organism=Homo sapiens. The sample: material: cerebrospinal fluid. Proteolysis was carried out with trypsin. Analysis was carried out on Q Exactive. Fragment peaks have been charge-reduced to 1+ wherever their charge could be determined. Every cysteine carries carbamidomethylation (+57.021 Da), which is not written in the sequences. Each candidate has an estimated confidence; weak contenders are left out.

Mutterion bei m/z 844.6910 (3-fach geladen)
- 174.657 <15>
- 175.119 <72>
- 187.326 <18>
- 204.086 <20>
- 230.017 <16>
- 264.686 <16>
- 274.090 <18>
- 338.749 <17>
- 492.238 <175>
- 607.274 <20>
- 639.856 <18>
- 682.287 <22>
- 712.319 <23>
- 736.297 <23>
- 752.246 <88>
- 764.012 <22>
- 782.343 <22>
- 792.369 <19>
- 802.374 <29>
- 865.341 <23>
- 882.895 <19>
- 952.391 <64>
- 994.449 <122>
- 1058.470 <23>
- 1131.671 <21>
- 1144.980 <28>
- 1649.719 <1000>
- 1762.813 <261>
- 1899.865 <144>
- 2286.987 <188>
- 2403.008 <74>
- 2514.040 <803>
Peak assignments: y13+ = 1649.72, y14+ = 1762.81, y3+ = 492.24, y15+ = 1899.87, b7-H2O+ = 752.25, y20+ = 2403.01, y1+ = 175.12, y7+ = 952.39, y17++ = 1058.47, y5+ = 736.30, y11++ = 712.32, y6+ = 865.34, b14-NH3++ = 782.34, y4+ = 607.27
Peptide: EN[Deamidated]GDESHLPERDSLSEEDWMR, about even, 40%; or something else, about even, 60%